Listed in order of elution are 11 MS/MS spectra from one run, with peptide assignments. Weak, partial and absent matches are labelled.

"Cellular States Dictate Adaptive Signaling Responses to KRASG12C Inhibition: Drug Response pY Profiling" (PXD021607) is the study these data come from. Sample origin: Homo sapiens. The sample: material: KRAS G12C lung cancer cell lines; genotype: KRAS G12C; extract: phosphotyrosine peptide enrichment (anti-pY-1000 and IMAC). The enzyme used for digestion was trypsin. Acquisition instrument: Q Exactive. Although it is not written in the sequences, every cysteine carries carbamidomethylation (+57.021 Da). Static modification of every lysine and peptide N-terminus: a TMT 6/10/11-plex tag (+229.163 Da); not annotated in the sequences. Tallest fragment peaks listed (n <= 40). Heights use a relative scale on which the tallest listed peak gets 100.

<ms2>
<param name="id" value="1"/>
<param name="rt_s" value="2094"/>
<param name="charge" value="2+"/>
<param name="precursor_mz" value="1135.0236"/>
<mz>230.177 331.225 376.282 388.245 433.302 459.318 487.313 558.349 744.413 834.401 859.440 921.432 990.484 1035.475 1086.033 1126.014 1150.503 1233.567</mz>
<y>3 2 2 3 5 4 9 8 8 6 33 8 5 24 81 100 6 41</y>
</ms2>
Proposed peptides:
1. TGVAGEDMQDNSGTY[Phospho]GK at M+1 | 0.99
Protein match: Protein kinase C delta type (PRKCD, Q05655)
Ions assigned:
ion	m/z
b1	331.225
y1	376.282
b2	388.245
y2	433.302
a3	459.318
b3	487.313
b4	558.349
b6	744.413
y5	834.401
b7	859.440
y6	921.432
b8	990.484
y7	1035.475
p-NH3 2+	1126.014
y8	1150.503
b10	1233.567

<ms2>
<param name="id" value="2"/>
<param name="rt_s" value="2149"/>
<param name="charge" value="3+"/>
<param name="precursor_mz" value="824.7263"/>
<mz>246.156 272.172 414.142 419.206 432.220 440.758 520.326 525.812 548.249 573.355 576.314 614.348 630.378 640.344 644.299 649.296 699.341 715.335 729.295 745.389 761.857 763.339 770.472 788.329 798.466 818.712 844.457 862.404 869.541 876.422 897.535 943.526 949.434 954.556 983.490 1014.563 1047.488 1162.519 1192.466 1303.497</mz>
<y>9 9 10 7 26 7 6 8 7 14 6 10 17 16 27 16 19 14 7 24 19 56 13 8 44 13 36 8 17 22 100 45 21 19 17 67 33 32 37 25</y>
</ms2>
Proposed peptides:
1. QQQMVVAHQY[Phospho]SFAPDGEAR at M+1 | 0.90
Protein match: Tensin-3 (TNS3, Q68CZ2)
Ions assigned:
ion	m/z
y2	246.156
y4	432.220
b8 2+	576.314
b3	614.348
b9 2+	640.344
y6	644.299
y7	715.335
y12 2+	729.295
b4	745.389
b10 2+	761.857
p-NH3 3+	818.712
b5	844.457
y8	862.404
b6	943.526
y9	949.434
b7	1014.563
y10	1192.466
y11-NH3	1303.497

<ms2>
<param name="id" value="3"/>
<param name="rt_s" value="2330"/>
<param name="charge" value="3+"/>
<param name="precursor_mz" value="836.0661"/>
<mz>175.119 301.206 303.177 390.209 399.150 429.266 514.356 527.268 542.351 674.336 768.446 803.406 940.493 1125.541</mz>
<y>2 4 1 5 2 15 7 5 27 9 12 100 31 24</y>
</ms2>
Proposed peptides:
1. AQIPEGDYLSY[Phospho]REFHSAGR at M+1 | 0.45
2. AQIPEGDY[Phospho]LSYREFHSAGR at M+1 | 0.40
3. AQIPEGDYLS[Phospho]YREFHSAGR at M+1 | 0.15
Protein match: Erbin (ERBIN, Q96RT1)
Ions assigned (first sequence):
ion	m/z
y1	175.119
b1	301.206
y3	303.177
y4	390.209
int PEGD	399.150
b2	429.266
a3	514.356
y5	527.268
b3	542.351
y6	674.336
b5	768.446
b7	940.493

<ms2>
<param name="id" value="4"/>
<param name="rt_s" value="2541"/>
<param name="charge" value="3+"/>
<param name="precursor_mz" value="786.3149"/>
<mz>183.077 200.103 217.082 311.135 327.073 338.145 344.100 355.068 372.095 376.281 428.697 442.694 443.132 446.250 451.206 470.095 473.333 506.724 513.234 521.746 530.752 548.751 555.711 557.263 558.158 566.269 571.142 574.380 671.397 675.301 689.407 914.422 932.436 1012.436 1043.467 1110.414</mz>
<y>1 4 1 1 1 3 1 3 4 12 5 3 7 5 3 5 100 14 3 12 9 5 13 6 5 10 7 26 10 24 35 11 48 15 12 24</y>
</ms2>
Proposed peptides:
1. TDSCS[Phospho]S[Phospho]AQAQY[Phospho]DTPK | 0.35
2. TDS[Phospho]CSS[Phospho]AQAQY[Phospho]DTPK | 0.35
3. TDS[Phospho]CS[Phospho]SAQAQY[Phospho]DTPK | 0.20
Protein match: Discoidin, CUB and LCCL domain-containing protein 2 (DCBLD2, Q96PD2)
Ions assigned (first sequence):
ion	m/z
int AQ	200.103
int DT	217.082
int QY[Phospho]-CO	344.100
int QY[Phospho]	372.095
y1	376.281
int AQY[Phospho]	443.132
b2	446.250
y2	473.333
y6-H2O 2+	521.746
y6 2+	530.752
y7-H2O 2+	557.263
y7 2+	566.269
y3	574.380
y4-H2O	671.397
b4-H2O	675.301
y4	689.407
y5-H2O	914.422
y5	932.436
y6-NH3	1043.467

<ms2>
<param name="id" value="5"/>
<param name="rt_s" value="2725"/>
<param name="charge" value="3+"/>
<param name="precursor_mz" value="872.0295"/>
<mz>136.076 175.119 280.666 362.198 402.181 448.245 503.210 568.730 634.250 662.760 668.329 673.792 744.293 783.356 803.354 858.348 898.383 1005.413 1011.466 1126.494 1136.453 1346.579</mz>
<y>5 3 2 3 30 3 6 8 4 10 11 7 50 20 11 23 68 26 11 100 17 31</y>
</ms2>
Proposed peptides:
1. SMGYDDLDYGMMSDY[Phospho]GTARR at M+1 | 0.99
Protein match: Catenin delta-1 (CTNND1, O60716)
Ions assigned:
ion	m/z
immonium Y	136.076
y1	175.119
y5 2+	280.666
y6 2+	402.181
b2	448.245
y8 2+	503.210
y9 2+	568.730
y10 2+	634.250
y11 2+	662.760
b4	668.329
y12 2+	744.293
b5	783.356
y6	803.354
y14 2+	858.348
b6	898.383
y8	1005.413
b7	1011.466
b8	1126.494
y9	1136.453
b10	1346.579

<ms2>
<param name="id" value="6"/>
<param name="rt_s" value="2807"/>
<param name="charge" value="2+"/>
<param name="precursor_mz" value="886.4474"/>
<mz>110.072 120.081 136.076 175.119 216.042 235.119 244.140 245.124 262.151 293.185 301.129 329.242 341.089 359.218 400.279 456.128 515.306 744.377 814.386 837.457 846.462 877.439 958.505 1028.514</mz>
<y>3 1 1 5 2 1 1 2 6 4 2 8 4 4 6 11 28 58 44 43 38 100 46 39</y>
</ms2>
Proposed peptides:
1. VADNDITPY[Phospho]LVSR | 0.99
Mass error: +2.6 ppm; Protein match: Serine/threonine-protein kinase PRP4 homolog (PRP4K, Q13523)
Ions assigned:
ion	m/z
immonium Y	136.076
y1	175.119
immonium Y(ph)	216.042
y2-H2O	244.140
y2-NH3	245.124
y2	262.151
b1	329.242
int PY[Phospho]	341.089
b2	400.279
b3	515.306
b5	744.377
y6	814.386
p-H3PO4 2+	837.457
p-H2O 2+	877.439
b7	958.505
y8	1028.514

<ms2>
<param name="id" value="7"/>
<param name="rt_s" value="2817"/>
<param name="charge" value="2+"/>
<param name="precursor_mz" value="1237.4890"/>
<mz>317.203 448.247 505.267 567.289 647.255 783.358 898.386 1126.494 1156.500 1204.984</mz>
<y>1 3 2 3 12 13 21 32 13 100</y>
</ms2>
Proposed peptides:
1. SMGYDDLDYGM[Oxidation]MSDY[Phospho]GTAR at M+1 | 0.40
2. SMGYDDLDYGMM[Oxidation]SDY[Phospho]GTAR at M+1 | 0.40
3. SMGYDDLDYGM[Oxidation]MSDYGT[Phospho]AR at M+1 | 0.05
4. none of these | 0.15
Protein match: Catenin delta-1 (CTNND1, O60716)
Ions assigned (first sequence):
ion	m/z
b1	317.203
b2	448.247
b3	505.267
y5	647.255
b5	783.358
b6	898.386
b8	1126.494
p-CH4SO 2+	1204.984

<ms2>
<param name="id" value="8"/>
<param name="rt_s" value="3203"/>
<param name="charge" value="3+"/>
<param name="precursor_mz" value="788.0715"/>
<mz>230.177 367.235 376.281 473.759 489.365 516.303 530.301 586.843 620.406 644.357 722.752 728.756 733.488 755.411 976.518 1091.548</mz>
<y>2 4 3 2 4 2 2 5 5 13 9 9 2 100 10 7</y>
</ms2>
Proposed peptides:
1. HPS[Phospho]REQLIDY[Phospho]LMLK at M+1 | 0.99
Protein match: Erbin (ERBIN, Q96RT1)
Ions assigned:
ion	m/z
b1	367.235
y1	376.281
b6-H3PO4 2+	473.759
y2	489.365
b7-H3PO4 2+	530.301
b8-H3PO4 2+	586.843
y3	620.406
b9-H3PO4 2+	644.357
y4	733.488
y5	976.518
y6	1091.548

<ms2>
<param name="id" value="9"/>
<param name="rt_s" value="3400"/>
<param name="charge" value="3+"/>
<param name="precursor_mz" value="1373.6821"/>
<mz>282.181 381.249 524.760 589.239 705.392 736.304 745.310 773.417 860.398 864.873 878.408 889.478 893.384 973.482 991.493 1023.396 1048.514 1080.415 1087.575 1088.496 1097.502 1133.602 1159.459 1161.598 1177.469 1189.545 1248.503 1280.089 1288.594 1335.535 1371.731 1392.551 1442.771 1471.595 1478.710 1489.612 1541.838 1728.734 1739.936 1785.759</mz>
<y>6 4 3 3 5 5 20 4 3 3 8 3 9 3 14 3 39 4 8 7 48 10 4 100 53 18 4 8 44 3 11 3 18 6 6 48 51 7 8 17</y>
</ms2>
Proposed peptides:
1. ENSGSSSIGIPIAVPTPSPPTIGPAAPGSAPGSQY[Phospho]GTMTR at M+2 | 0.90
Protein match: Isoform 3 of Abl interactor 1 (ABI1, Q8IZP0-3)
Ions assigned:
ion	m/z
int PIA	282.181
int IGIP	381.249
y10 2+	589.239
y14-H2O 2+	736.304
y14 2+	745.310
b7-H2O	860.398
y17 2+	864.873
b7	878.408
y18 2+	893.384
b8-H2O	973.482
b8	991.493
y8	1023.396
b9	1048.514
y9	1080.415
y22-H2O 2+	1088.496
y22 2+	1097.502
a10	1133.602
y10-H2O	1159.459
b10	1161.598
y10	1177.469
y24 2+	1189.545
y11	1248.503
y26-NH3 2+	1280.089
y26 2+	1288.594
y12	1335.535
b12	1371.731
y13	1392.551
b13	1442.771
y14-H2O	1471.595
y30 2+	1478.710
y14	1489.612
b14	1541.838
y17	1728.734
b16	1739.936
y18	1785.759

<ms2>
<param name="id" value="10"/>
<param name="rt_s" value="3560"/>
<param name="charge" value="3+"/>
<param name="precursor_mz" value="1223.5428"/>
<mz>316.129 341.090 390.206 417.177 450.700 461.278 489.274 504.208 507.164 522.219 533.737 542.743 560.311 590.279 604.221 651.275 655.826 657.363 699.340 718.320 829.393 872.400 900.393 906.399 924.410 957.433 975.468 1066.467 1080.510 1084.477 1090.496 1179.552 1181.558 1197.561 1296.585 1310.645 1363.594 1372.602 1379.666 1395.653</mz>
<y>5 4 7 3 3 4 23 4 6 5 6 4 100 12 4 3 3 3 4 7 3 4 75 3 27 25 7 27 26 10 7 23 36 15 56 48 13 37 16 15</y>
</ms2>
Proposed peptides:
1. CVAPY[Phospho]PSLLSSEDNADDEVDTRPASFWETS at M+1 | 0.90
Protein match: Hepatocyte growth factor receptor (MET, P08581)
Ions assigned:
ion	m/z
int WE	316.129
int PY[Phospho]	341.090
b1	390.206
int WET	417.177
a2	461.278
b2	489.274
y4-H2O	504.208
y4	522.219
b3	560.311
y5-H2O	651.275
b4	657.363
int PASFWE	718.320
a5	872.400
b5	900.393
y8-H2O	906.399
y8	924.410
b7-H2O	1066.467
y9	1080.510
b7	1084.477
b8-H2O	1179.552
y10	1181.558
b8	1197.561
y11	1296.585
b9	1310.645
b22-H2O 2+	1363.594
b22 2+	1372.602
b10-H2O	1379.666
y12	1395.653

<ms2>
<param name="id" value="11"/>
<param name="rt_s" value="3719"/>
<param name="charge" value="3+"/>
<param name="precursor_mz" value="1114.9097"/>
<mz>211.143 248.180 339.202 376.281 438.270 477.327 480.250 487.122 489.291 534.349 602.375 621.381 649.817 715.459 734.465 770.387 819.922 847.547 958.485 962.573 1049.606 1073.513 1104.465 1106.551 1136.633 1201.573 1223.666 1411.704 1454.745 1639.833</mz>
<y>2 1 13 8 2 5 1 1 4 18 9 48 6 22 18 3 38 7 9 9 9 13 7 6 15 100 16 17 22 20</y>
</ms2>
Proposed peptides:
1. SATLLY[Phospho]DQPLQVFTGSSSSSDLISGTK at M+2 | 0.99
Protein match: Erbin (ERBIN, Q96RT1)
Ions assigned:
ion	m/z
int PL	211.143
int QPL	339.202
y1	376.281
int PLQV	438.270
y2	477.327
int Y[Phospho]DQ	487.122
b3	489.291
y3	534.349
b4	602.375
y4	621.381
b5	715.459
y5	734.465
y6	847.547
b6	958.485
y7	962.573
y8	1049.606
b7	1073.513
y9	1136.633
b8	1201.573
y10	1223.666
b10	1411.704
y13	1454.745